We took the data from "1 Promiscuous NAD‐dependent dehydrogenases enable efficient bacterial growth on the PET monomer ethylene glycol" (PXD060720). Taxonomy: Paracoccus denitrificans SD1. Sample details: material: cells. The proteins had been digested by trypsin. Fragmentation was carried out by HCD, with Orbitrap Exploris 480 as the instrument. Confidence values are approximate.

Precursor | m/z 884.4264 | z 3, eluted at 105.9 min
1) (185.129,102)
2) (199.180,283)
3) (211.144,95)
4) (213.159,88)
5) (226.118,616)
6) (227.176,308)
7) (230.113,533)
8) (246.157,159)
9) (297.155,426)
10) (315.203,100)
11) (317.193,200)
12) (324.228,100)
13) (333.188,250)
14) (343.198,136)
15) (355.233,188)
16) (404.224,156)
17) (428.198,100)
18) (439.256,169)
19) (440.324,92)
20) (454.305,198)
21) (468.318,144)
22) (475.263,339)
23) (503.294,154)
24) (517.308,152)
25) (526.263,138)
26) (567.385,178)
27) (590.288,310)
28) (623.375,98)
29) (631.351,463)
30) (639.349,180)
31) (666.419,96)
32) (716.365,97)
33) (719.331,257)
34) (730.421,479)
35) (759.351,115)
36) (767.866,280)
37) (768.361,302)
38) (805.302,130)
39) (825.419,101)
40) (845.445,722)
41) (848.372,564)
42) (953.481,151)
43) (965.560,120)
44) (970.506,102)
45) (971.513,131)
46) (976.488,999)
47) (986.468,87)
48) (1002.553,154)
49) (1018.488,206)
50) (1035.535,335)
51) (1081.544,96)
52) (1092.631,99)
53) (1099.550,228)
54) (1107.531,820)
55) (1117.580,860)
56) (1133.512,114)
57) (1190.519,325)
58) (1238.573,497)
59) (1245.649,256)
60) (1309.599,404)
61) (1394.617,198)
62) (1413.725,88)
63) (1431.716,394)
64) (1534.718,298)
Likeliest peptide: LLYTSYATGFPQAMMMDVNSLAAR
Match probability: 99%
Also possible: none
Mods: none
Chemical formula: C117H183N29O35S3
Theoretical neutral mass: 2650.2594 Da
Precursor mass error: -0.7 ppm
Intensity explained: 54%
Bonds covered: 13 of 23
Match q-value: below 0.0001
Protein's organism: Paracoccus denitrificans
Neutral mass: 2650.257 Da
Order not shown by the fragments: Y3-F10, S20-L21, A23-R24
Fragment matches:
- 185.129: int. LA
- 199.180: a2
- 226.118: int. PQ
- 227.176: b2
- 230.113: int. ATG
- 246.157: y2
- 297.155: int. PQA
- 317.193: y3
- 343.198: int. SLAA
- 428.198: int. PQAM
- 517.308: y5
- 631.351: y6
- 719.331: y13++
- 730.421: y7
- 759.351: y14-NH3++
- 767.866: y14++
- 768.361: y14++ 13C
- 845.445: y8
- 976.488: y9
- 1099.550: b10-H2O
- 1107.531: y10
- 1238.573: y11
- 1309.599: y12
- 1413.725: b13
- 1534.718: y14